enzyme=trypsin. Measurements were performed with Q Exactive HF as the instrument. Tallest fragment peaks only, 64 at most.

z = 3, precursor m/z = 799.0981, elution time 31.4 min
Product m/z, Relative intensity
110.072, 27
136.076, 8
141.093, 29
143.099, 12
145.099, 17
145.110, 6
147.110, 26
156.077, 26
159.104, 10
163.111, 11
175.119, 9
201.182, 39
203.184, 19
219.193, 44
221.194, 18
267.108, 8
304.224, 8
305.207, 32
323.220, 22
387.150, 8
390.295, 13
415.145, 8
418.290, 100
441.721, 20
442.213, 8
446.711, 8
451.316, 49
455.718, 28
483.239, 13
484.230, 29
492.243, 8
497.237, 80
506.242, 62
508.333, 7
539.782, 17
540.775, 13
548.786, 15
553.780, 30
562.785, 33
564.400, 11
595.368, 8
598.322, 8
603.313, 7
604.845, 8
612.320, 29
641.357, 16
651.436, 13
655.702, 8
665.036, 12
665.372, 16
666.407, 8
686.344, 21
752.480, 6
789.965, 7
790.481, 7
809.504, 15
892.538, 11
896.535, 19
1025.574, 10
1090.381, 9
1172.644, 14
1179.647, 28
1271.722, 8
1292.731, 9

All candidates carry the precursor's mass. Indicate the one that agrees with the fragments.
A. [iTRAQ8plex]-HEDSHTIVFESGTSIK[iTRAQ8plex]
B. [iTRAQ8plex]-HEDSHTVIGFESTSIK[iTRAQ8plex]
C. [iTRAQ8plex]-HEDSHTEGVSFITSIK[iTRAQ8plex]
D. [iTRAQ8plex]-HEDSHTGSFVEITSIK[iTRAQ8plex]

Answer: A

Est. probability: 0.99
Ion assignments: 110.072 immonium H, 446.711 b5-H2O^2+, 451.316 y1, 455.718 b5^2+, 497.237 b6-H2O^2+, 506.242 b6^2+, 553.780 b7-H2O^2+, 562.785 b7^2+, 564.400 y2, 603.313 b8-H2O^2+, 612.320 b8^2+, 651.436 y3, 686.344 b3, 752.480 y4, 809.504 y5, 896.535 y6, 1025.574 y7, 1172.644 y8, 1271.722 y9